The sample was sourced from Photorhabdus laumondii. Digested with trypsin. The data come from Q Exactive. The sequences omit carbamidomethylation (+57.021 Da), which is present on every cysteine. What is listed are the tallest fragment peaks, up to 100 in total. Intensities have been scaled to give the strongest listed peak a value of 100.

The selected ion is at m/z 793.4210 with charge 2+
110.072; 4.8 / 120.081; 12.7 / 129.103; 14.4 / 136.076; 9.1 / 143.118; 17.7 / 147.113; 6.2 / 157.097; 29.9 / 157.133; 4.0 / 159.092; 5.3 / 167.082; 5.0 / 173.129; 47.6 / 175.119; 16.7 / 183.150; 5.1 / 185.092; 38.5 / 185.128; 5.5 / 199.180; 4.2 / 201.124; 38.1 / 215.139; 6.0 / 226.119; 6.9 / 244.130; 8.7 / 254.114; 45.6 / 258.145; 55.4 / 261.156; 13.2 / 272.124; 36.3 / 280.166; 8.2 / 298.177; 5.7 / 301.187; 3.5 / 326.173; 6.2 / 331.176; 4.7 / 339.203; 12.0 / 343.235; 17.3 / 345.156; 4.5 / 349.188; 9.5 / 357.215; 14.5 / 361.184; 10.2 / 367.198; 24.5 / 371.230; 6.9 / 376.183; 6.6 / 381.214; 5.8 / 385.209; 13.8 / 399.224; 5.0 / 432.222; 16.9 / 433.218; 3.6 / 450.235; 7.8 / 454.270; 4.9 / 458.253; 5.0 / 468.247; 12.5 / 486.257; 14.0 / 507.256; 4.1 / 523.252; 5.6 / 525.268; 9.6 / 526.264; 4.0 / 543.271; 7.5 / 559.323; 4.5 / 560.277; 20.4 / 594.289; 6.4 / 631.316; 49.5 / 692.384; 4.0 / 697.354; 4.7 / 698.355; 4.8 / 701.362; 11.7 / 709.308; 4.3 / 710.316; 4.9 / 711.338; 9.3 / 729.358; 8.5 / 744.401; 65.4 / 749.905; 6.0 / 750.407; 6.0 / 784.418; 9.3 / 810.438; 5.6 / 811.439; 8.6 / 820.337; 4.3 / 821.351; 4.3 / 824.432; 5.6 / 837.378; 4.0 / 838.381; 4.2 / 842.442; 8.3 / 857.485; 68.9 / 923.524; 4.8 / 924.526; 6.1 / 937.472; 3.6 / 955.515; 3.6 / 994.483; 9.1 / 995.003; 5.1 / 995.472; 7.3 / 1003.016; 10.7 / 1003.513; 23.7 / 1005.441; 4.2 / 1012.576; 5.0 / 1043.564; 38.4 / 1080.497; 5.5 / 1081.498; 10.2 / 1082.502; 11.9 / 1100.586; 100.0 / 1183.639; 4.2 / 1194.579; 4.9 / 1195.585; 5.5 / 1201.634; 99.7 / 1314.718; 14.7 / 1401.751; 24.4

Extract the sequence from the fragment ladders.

A neutral mass of 1584.827 Da follows from the precursor at m/z 793.4210 with charge 2+.

From a start of water plus a proton (19.018), the y ions read from the C-terminal end:
y1 175.119: +156.101 = R
y 361.184: +186.065 = a gap consistent with W, or A + D, or E + G
y 432.222: +71.038 = A
y 560.277: +128.055 = Q
y 631.316: +71.039 = A
y 744.401: +113.085 = L/I
y 857.485: +113.084 = L/I
y 1043.564: +186.079 = W
y 1100.586: +57.022 = G
y 1201.634: +101.048 = T
y 1314.718: +113.084 = L/I
y 1401.751: +87.033 = S
Intact peptide (MH+) less the final y ion: 184.08 = a gap consistent with P + S

b series (read from the N-terminus; start 1.007, a proton):
b2 185.092: +184.085 = a gap consistent with P + S
b3 272.124: +87.032 = S
b4 385.209: +113.085 = L/I
b5 486.257: +101.048 = T
b7 729.358: +243.101 = a gap consistent with D + Q, or E + N, or G + W
b8 842.442: +113.084 = L/I

The steps fix [gap 184.085]SLTGWLLAQA[gap 186.065]R, where a mass stands for residues that they leave open. L is written for L/I.

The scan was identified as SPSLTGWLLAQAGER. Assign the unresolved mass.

184.085 = SP (calculated 184.085)
186.065 = GE (calculated 186.064)
Whole peptide: calculated 1584.826 Da, measured 1584.827.

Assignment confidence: 99%
What each peak is: 1100.586 -> y10+, 1201.634 -> y11+, 857.485 -> y8+, 744.401 -> y7+, 631.316 -> y6+, 173.129 -> internal-SL-CO, 254.114 -> b3-H2O+, 185.092 -> b2+, 1043.564 -> y9+, 201.124 -> internal-SL, 272.124 -> b3+, 157.097 -> a2+, 367.198 -> b4-H2O+, 1401.751 -> y13+, 560.277 -> y5+, 432.222 -> y4+, 175.119 -> y1+, 1314.718 -> y12+, 357.215 -> a4+, 486.257 -> b5+, 385.209 -> b4+, 468.247 -> b5-H2O+, 701.362 -> a7+, 361.184 -> y3+, 525.268 -> b6-H2O+, 784.418 -> p-H2O++, 244.130 -> a3+, 729.358 -> b7+, 842.442 -> b8+, 280.166 -> internal-PSL-H2O, 750.407 -> y14++ M+1, 215.139 -> internal-LT, 749.905 -> y14++, 298.177 -> internal-PSL, 824.432 -> b8-H2O+, 185.128 -> internal-LA, 159.092 -> imm. W, 399.224 -> internal-PSLT, 167.082 -> b2-H2O+, 345.156 -> internal-TGW, 157.133 -> internal-LA-CO, 526.264 -> b6-H2O+ M+1, 433.218 -> y4+ M+1